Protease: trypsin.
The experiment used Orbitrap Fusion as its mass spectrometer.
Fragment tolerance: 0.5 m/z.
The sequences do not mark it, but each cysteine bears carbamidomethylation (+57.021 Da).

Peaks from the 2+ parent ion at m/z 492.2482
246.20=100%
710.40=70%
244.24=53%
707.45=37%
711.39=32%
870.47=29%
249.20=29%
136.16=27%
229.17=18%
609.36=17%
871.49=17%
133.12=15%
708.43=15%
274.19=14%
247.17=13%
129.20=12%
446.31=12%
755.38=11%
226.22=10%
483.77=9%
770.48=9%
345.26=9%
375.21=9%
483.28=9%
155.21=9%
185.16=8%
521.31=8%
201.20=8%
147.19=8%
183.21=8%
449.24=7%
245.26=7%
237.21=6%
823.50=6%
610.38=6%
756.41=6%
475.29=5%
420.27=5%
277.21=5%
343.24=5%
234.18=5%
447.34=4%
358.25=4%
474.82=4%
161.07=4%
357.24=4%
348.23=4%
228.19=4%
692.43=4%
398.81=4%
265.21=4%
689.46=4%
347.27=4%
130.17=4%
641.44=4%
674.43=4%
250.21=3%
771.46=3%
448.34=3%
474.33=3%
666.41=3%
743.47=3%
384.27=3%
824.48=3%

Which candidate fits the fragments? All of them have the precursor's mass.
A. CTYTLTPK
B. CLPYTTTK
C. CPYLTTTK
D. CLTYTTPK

Select D (CLTYTTPK). Matches (b and y ions) = 5 for A, 4 for B, 2 for C and 9 for D.

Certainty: very strong, 99%
Peak annotations:
129.20  y1-H2O
133.12  a1
136.16  imm. Y
147.19  y1
226.22  y2-H2O
244.24  y2
246.20  a2
274.19  b2
345.26  y3
357.24  b3-H2O
375.21  b3
446.31  y4
447.34  y4 isotope
483.28  precursor-H2O++
609.36  y5
610.38  y5 isotope
692.43  y6-H2O
710.40  y6
711.39  y6 isotope
823.50  y7
824.48  y7 isotope